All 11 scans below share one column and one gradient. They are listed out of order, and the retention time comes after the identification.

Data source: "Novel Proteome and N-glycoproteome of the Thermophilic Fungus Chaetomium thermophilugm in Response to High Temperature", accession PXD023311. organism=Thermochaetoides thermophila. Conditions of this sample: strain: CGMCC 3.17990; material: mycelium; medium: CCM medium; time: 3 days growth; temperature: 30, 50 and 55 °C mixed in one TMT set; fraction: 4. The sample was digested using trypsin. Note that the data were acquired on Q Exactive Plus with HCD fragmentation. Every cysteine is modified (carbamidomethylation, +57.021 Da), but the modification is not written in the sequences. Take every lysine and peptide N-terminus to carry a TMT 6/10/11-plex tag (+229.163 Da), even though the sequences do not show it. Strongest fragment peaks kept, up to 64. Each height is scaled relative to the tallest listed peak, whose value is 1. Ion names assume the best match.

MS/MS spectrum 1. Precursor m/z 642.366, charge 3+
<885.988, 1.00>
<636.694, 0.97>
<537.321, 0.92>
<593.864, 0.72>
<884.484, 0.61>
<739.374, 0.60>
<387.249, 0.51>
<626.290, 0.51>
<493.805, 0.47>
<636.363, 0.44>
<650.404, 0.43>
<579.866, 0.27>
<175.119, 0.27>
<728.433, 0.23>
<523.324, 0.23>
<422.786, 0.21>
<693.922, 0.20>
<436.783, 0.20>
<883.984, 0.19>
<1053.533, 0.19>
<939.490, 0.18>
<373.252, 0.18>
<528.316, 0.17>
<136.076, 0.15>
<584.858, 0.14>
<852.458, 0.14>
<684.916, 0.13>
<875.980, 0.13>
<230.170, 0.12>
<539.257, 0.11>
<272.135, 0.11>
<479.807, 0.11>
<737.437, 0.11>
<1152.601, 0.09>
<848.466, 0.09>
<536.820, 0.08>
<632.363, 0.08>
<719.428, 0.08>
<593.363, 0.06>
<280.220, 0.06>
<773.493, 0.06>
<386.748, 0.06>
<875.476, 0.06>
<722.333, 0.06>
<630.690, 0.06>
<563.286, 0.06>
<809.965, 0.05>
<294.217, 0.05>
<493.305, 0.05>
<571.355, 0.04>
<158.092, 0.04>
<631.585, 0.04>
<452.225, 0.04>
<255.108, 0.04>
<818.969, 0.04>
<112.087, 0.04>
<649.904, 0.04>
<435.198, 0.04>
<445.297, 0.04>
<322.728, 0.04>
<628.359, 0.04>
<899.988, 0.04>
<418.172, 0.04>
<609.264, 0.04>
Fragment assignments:
ion	m/z
immonium R-NH3	112.087
immonium Y	136.076
y1-NH3	158.092
y1	175.119
whole tag	230.170
y2-NH3	272.135
b1(2+)	294.217
b2(2+)	322.728
b3(2+)	387.249
y3-NH3	435.198
b4(2+)	436.783
y3	452.225
b5(2+)	493.805
b6-H2O(2+)	528.316
b6(2+)	537.321
y4	539.257
b7-H2O(2+)	584.858
b7(2+)	593.864
y5-NH3	609.264
y5	626.290
p-H2O(3+)	636.363
p-NH3(3+)	636.694
b8(2+)	650.404
b9-H2O(2+)	684.916
b9(2+)	693.922
b10-H2O(2+)	728.433
b10(2+)	737.437
y6	739.374
b3	773.493
b11-H2O(2+)	809.965
b11(2+)	818.969
y7	852.458
y8	939.490
y9	1053.533
y10	1152.601
Proposed peptide: KGEVNSIISSYNR (99%)
Eluted at 19.8 min

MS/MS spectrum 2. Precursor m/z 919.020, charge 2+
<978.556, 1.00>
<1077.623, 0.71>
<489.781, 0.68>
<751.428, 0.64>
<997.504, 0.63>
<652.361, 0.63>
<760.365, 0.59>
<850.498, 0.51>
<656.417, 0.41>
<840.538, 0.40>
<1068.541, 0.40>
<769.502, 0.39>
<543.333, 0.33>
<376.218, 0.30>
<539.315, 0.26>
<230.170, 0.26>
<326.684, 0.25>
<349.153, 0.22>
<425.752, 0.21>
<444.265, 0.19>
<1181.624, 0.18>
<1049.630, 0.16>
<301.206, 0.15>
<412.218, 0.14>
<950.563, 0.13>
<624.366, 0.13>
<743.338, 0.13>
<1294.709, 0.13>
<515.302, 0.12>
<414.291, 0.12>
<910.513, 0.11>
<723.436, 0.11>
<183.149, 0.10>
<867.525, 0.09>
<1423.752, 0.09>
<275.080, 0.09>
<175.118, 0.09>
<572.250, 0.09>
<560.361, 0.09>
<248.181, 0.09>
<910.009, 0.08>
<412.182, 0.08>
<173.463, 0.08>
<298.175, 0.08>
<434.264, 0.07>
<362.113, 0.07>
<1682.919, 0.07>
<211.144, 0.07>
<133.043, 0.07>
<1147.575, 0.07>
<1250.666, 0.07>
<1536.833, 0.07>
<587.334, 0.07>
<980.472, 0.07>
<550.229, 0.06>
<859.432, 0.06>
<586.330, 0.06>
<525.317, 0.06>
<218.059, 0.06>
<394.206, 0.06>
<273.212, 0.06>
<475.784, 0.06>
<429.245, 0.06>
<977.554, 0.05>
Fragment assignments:
ion	m/z
y1	175.118
whole tag	230.170
a1	273.212
b1	301.206
b2	414.291
b3-H2O	525.317
b3	543.333
b4	656.417
b5	769.502
b6	840.538
p-H2O(2+)	910.009
p-NH3(2+)	910.513
y9-NH3	980.472
y9	997.504
y10	1068.541
y11	1181.624
y12	1294.709
y13	1423.752
y14	1536.833
Proposed peptide: ALELIAPGPQSEINR (99%)
Looks chimeric with: VDAHVVQVPLSNCGL (2+, m/z 918.99): y3 349.153, b2 444.265, b3 515.302, y5 550.229, b4 652.361, b5 751.428, y7 760.365, b6 850.498, y8 859.432, b7 978.556, b8 1077.623
Eluted at 25.8 min

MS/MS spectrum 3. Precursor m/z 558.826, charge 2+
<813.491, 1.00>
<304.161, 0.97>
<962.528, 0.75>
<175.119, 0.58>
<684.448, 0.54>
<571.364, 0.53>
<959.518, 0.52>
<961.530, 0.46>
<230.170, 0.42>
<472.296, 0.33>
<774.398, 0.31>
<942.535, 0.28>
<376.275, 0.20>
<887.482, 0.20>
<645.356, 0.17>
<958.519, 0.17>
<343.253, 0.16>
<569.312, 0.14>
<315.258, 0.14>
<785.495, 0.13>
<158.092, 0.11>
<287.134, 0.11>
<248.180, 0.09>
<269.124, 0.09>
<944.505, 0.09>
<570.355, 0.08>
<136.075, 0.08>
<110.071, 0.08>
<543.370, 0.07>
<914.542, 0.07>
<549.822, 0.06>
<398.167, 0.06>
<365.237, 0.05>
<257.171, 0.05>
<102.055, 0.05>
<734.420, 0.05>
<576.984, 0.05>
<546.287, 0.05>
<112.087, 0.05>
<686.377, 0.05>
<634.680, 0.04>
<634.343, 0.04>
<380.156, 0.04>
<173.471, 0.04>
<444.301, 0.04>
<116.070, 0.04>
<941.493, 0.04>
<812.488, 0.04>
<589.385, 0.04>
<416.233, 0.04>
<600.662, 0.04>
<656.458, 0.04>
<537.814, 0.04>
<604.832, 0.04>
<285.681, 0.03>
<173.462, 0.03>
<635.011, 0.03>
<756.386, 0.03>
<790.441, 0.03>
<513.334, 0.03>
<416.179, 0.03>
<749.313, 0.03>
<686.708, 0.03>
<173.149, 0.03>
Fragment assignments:
ion	m/z
immonium E	102.055
immonium R-NH3	112.087
y1-NH3	158.092
y1	175.119
whole tag	230.170
y2-NH3	287.134
y2	304.161
a1	315.258
b1	343.253
y3-NH3	416.179
a2	444.301
b2	472.296
a3	543.370
y4	546.287
p-H2O(2+)	549.822
b3	571.364
y5	645.356
b4	684.448
y6-H2O	756.386
y6	774.398
a5	785.495
b5	813.491
a6	914.542
b6	942.535
Proposed peptide: IEVLEER (99%)
Eluted at 20.9 min

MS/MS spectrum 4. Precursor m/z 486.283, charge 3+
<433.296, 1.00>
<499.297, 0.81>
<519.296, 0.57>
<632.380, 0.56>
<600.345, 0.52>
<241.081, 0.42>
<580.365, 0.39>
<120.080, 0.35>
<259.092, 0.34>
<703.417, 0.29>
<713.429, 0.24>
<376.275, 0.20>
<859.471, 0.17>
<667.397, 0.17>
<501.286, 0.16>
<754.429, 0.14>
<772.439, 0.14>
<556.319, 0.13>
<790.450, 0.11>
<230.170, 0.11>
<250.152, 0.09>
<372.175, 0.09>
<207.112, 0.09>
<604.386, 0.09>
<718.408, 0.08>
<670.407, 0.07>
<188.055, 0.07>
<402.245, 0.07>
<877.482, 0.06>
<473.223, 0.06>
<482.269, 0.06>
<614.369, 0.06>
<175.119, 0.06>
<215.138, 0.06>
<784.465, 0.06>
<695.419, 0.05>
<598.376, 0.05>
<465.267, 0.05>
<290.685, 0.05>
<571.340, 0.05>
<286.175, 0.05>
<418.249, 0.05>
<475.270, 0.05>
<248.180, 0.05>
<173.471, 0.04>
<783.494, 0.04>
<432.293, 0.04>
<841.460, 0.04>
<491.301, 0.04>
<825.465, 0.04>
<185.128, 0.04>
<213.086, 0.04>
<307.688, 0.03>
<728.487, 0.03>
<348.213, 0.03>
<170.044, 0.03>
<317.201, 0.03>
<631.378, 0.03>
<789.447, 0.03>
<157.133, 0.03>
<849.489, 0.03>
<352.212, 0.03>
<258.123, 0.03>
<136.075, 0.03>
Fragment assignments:
ion	m/z
immonium F	120.080
internal IA-CO	157.133
internal IA	185.128
internal TI	215.138
whole tag	230.170
internal TIA	286.175
y3(2+)	290.685
b1	317.201
y1	376.275
b2	418.249
y2	433.296
a3	491.301
b3-H2O	501.286
b3	519.296
y3	580.365
a4	604.386
b4-H2O	614.369
b4	632.380
y4	667.397
b5	703.417
y5	754.429
b6-H2O	772.439
b6	790.450
y6	825.465
a7	849.489
b7-H2O	859.471
b7	877.482
Proposed peptide: STTIASSFGK (99%)
Eluted at 20.0 min

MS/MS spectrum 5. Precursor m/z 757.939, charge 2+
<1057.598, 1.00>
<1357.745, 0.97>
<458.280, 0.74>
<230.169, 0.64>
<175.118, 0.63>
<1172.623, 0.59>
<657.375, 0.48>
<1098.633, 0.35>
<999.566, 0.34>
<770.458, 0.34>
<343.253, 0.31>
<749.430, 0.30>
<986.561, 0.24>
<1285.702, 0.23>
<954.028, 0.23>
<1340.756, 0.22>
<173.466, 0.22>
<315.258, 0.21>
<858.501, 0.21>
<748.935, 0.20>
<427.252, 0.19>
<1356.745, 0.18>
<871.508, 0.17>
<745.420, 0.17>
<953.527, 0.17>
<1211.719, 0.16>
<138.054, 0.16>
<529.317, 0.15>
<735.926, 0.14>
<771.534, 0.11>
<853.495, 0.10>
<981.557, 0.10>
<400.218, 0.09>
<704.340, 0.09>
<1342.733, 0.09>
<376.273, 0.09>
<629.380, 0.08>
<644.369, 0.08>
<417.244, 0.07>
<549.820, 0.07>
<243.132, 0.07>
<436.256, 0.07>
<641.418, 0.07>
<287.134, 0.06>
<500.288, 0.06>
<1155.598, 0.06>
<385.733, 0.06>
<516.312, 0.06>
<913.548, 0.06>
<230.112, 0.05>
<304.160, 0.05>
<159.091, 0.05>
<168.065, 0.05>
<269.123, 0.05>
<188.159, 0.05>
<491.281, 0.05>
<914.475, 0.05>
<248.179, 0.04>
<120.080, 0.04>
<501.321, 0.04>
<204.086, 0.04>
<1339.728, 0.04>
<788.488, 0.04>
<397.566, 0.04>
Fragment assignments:
ion	m/z
y1	175.118
internal TQ	230.112
whole tag	230.169
internal LE	243.132
y2-NH3	287.134
y2	304.160
a1	315.258
b1	343.253
y3-NH3	400.218
y3	417.244
b2	458.280
a3	501.321
y4	516.312
b3	529.317
a4	629.380
y5	644.369
b4	657.375
y6	745.420
p-H2O(2+)	748.935
p-NH3(2+)	749.430
b5	770.458
b6-H2O	853.495
y7	858.501
b6	871.508
b7-H2O	981.557
y8	986.561
b7	999.566
y9	1057.598
b8	1098.633
y10-NH3	1155.598
y10	1172.623
b9	1211.719
b10	1340.756
Proposed peptide: LDAQLTQVLER (99%)
Eluted at 28.4 min

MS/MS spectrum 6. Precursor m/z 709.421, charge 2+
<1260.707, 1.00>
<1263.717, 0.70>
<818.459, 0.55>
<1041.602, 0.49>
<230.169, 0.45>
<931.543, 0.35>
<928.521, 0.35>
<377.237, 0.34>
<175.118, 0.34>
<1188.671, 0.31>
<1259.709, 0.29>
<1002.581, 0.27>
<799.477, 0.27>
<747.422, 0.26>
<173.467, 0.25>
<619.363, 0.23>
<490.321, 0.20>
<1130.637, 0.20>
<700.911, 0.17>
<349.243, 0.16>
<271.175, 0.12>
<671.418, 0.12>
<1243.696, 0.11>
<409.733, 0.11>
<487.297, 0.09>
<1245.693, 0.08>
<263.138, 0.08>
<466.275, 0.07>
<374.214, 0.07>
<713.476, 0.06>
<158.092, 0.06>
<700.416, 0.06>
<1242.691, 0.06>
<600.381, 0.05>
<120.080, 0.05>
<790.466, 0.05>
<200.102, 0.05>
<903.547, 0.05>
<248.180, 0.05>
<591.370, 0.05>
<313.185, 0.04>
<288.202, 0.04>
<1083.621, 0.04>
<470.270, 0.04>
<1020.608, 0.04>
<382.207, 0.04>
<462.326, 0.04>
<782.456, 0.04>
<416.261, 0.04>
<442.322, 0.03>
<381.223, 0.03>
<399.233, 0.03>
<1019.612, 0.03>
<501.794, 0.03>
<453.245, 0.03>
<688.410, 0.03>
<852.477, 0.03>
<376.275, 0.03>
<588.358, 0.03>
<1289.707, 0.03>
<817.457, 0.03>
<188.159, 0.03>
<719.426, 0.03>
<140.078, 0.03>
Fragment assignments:
ion	m/z
immonium F	120.080
y1-NH3	158.092
y1	175.118
internal QA	200.102
whole tag	230.169
y2-NH3	271.175
y2	288.202
internal QAI	313.185
a1	349.243
b1	377.237
y3-NH3	399.233
y3	416.261
a2	462.326
y4-NH3	470.270
y4	487.297
b2	490.321
a3	591.370
y5	600.381
b3	619.363
y6	671.418
p-H2O(2+)	700.416
p-NH3(2+)	700.911
a4	719.426
b4	747.422
y7-NH3	782.456
a5	790.466
y7	799.477
b5	818.459
a6	903.547
y8	928.521
b6	931.543
b7	1002.581
y9	1041.602
b8	1130.637
Proposed peptide: FLEQAIAQIR (99%)
Eluted at 32.1 min

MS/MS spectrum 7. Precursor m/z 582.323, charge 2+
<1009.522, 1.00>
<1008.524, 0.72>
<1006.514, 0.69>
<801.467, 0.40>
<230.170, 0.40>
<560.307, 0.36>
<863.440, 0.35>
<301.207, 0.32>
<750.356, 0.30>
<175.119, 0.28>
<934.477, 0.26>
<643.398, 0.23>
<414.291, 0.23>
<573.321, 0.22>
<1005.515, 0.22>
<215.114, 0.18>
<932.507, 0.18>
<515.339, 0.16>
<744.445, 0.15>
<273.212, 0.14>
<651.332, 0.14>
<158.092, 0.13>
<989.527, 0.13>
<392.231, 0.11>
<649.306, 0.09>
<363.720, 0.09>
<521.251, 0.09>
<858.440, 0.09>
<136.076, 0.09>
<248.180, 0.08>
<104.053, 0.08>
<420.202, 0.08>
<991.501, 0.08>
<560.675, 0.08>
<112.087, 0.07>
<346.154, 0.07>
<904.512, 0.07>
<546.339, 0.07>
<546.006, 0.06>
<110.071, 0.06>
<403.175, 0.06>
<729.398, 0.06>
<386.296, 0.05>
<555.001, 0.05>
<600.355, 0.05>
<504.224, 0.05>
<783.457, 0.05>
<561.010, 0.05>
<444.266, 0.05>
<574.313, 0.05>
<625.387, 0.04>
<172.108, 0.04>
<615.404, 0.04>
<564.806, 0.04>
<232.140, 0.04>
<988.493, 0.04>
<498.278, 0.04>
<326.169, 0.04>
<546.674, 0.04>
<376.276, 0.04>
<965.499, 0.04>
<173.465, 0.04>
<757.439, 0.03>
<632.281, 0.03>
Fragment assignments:
ion	m/z
immonium M	104.053
immonium R-NH3	112.087
y1-NH3	158.092
y1	175.119
y2-NH3	215.114
whole tag	230.170
y2	232.140
a1	273.212
b1	301.207
y3-NH3	346.154
a2	386.296
y4-NH3	403.175
b2	414.291
y4	420.202
y5-NH3	504.224
b3	515.339
y5	521.251
p-H2O(2+)	573.321
a4	615.404
b4-H2O	625.387
y6-NH3	632.281
b4	643.398
y6	649.306
b5	744.445
y7	750.356
b6-H2O	783.457
b6	801.467
y8	863.440
a7	904.512
b7	932.507
b8	989.527
Proposed peptide: ALTQTGMGR (99%)
Eluted at 12.5 min

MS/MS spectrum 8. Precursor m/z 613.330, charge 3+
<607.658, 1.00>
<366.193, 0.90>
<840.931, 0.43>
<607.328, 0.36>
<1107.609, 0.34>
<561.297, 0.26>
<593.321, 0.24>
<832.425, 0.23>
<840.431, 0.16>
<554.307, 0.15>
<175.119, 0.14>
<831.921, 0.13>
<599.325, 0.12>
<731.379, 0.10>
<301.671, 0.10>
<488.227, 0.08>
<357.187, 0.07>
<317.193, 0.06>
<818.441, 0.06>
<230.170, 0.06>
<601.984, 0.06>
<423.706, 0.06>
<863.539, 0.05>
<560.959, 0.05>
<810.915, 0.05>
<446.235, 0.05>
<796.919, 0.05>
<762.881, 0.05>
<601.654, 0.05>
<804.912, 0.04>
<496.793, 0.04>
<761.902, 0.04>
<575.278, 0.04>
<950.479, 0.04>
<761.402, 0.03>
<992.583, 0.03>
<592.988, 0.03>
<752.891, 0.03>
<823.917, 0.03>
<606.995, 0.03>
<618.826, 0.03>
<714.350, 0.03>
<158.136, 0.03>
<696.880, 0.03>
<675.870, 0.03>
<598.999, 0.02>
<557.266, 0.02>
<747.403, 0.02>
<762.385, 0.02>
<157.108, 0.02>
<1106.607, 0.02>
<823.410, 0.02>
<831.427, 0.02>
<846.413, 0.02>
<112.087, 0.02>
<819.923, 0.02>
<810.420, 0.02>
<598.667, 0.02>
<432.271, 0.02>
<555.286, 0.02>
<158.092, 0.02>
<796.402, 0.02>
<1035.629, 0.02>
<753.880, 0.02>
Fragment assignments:
ion	m/z
immonium R-NH3	112.087
y1-H2O	157.108
y1-NH3	158.092
y1	175.119
whole tag	230.170
y5(2+)	301.671
y3	317.193
y6-H2O(2+)	357.187
y6(2+)	366.193
y7(2+)	423.706
b3(2+)	432.271
y4	446.235
y8(2+)	488.227
b4(2+)	496.793
b5(2+)	554.307
p-H2O(3+)	607.328
p-NH3(3+)	607.658
b6(2+)	618.826
b7(2+)	696.880
y6-NH3	714.350
y6	731.379
b8-NH3(2+)	752.891
b8(2+)	761.402
b8(2+) iso1	761.902
b9(2+)	796.919
b10-NH3(2+)	823.917
y7	846.413
b3	863.539
b4	992.583
b5	1107.609
Proposed peptide: FKEEDEREAAR (99%)
Eluted at 9.8 min

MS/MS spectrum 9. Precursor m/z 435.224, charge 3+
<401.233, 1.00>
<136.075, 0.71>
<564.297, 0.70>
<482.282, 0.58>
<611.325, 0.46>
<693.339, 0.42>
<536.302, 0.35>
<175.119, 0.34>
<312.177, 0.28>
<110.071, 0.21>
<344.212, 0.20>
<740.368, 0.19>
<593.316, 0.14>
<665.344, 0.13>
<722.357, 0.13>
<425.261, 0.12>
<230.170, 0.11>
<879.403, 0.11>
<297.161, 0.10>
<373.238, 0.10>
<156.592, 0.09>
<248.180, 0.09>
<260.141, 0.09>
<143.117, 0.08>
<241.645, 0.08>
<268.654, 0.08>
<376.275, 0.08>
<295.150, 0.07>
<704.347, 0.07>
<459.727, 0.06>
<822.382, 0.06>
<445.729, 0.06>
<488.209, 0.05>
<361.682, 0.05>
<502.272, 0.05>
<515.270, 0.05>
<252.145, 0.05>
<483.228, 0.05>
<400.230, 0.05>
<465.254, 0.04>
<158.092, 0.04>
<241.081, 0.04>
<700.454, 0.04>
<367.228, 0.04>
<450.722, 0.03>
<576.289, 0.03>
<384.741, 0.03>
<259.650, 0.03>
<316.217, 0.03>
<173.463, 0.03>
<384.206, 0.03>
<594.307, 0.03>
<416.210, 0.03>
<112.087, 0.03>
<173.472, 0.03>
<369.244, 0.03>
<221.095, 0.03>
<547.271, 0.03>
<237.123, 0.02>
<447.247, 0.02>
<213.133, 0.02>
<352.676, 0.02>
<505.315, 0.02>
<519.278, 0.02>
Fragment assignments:
ion	m/z
immonium H	110.071
immonium R-NH3	112.087
immonium Y	136.075
y2(2+)	156.592
y1-NH3	158.092
y1	175.119
y3(2+)	213.133
whole tag	230.170
y4(2+)	241.645
y2-NH3	295.150
y5-H2O(2+)	297.161
y2	312.177
a1	316.217
b1	344.212
y6-H2O(2+)	361.682
a2	373.238
b2-NH3	384.206
b2	401.233
y3	425.261
y4-NH3	465.254
y4	482.282
a3	536.302
b3-NH3	547.271
b3	564.297
y5-H2O	593.316
y5	611.325
a4	665.344
b4	693.339
y6-H2O	722.357
y6	740.368
b5	822.382
b6	879.403
Proposed peptide: NGYEEGLHR (99%)
Eluted at 9.2 min

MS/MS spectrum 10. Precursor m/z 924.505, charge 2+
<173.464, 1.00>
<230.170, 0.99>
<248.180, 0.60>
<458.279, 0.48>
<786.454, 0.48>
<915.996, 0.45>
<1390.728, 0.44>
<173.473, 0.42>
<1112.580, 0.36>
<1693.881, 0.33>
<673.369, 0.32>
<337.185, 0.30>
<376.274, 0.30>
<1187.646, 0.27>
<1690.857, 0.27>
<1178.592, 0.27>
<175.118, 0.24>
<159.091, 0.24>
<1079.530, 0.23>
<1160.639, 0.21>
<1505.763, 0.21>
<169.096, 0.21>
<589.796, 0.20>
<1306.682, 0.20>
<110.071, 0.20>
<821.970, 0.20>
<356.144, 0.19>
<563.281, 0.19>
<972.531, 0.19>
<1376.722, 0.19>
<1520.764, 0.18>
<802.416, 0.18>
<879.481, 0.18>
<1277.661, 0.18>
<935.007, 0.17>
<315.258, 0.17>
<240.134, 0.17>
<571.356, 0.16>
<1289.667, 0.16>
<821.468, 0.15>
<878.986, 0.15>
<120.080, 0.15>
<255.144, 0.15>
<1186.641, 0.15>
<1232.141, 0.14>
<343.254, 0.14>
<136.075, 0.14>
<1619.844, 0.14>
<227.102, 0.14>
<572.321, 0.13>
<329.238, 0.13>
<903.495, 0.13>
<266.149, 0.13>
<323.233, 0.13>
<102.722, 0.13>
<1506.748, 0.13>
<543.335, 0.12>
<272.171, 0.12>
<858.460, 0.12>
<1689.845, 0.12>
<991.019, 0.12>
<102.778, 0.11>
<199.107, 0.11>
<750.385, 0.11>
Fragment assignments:
ion	m/z
immonium Y	136.075
y1	175.118
whole tag	230.170
y2-NH3	255.144
y2	272.171
a1	315.258
b1	343.254
b2	458.279
y5	571.356
b5	802.416
p-NH3(2+)	915.996
b7	1079.530
y10	1160.639
b8	1178.592
b9	1277.661
y11	1289.667
b10	1376.722
y12	1390.728
y13	1505.763
Proposed peptide: LDTENYNVVVISPR (99%)
Eluted at 24.4 min

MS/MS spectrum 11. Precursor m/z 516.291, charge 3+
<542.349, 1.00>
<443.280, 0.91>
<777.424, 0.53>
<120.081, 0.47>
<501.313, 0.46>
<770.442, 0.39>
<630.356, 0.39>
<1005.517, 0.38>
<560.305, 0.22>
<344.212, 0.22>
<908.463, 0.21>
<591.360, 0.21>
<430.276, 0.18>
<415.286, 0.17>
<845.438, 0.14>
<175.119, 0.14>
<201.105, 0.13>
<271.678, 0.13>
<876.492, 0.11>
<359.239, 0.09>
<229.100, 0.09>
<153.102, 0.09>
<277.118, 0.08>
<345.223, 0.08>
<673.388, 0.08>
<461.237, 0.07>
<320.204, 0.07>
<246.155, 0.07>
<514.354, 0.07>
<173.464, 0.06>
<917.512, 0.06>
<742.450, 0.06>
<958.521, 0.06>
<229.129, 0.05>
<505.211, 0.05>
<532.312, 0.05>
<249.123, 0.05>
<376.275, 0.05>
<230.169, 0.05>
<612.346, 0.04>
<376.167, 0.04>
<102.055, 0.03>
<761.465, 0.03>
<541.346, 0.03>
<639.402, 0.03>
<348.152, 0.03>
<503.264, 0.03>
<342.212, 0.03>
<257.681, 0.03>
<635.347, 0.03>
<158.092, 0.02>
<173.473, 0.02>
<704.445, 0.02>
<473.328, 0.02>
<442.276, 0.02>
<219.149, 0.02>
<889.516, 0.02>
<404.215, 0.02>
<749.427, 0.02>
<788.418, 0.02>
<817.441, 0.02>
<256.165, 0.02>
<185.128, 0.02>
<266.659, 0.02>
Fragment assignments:
ion	m/z
immonium E	102.055
immonium F	120.081
y1-NH3	158.092
y1	175.119
internal AL	185.128
internal PM-CO	201.105
internal PM	229.100
y2-NH3	229.129
whole tag	230.169
y2	246.155
internal FE-CO	249.123
internal AAL	256.165
internal FE	277.118
y3-NH3	342.212
b1	344.212
internal FEA	348.152
y3	359.239
internal PMF	376.167
a2	415.286
y4	430.276
b2	443.280
y5	501.313
y9(2+)	503.264
internal PMFE	505.211
a3	514.354
b3	542.349
y6-H2O	612.346
y6	630.356
b4	639.402
a5	742.450
b5	770.442
y7	777.424
a6	889.516
y8	908.463
b6	917.512
y9	1005.517
Proposed peptide: NVVPMFEAALAR (99%)
Eluted at 32.3 min